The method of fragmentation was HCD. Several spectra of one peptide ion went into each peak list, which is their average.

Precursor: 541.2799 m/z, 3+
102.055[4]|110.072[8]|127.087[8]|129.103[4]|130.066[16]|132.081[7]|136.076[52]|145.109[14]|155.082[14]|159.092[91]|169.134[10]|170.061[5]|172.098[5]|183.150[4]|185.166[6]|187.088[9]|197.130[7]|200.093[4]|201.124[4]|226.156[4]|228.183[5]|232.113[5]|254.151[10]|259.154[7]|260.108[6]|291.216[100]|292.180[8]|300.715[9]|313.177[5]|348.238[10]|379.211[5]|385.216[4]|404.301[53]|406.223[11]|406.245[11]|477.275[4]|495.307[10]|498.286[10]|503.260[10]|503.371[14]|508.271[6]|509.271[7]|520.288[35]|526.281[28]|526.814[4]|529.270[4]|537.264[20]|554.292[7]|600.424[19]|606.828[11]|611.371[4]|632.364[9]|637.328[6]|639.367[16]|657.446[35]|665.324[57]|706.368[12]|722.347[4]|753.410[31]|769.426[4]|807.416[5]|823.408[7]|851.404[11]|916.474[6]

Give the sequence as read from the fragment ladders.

The precursor sits at m/z 541.2799 with charge 3+, so the neutral mass is 1620.818 Da.

y ions: C-terminus first, starting mass water plus a proton (19.018):
y1 291.216: +272.198 = K(+144.10)
y2 406.245: +115.029 = D
y3 520.288: +114.043 = N
y4 706.368: +186.080 = W
End of the y ladder to MH+: 915.46 = a stretch that the mass alone does not identify

Reading the b ions from the N-terminus, with a proton (1.007) as the start:
b1 292.180: +291.173 = F with the terminal +144.10
b2 379.211: +87.031 = S
b3 526.281: +147.070 = F
b4 639.367: +113.086 = L/I
b5 753.410: +114.043 = N
b6 916.474: +163.064 = Y

The matched sequence, [+144.1021]-FSFLNYWNDK[+144.1021], has a theoretical mass of 1620.818 Da. These steps cannot tell L from I.

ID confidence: 99%
Fragment matches:
ion	m/z
Imm-Y	136.076
cleaved tag	145.109
Imm-W	159.092
y1	291.216
b1	292.180
b2	379.211
y2	406.245
a3	498.286
y3-17	503.260
b3-18	508.271
y3	520.288
b3	526.281
a4	611.371
b4	639.367
y4	706.368
b5	753.410
b6	916.474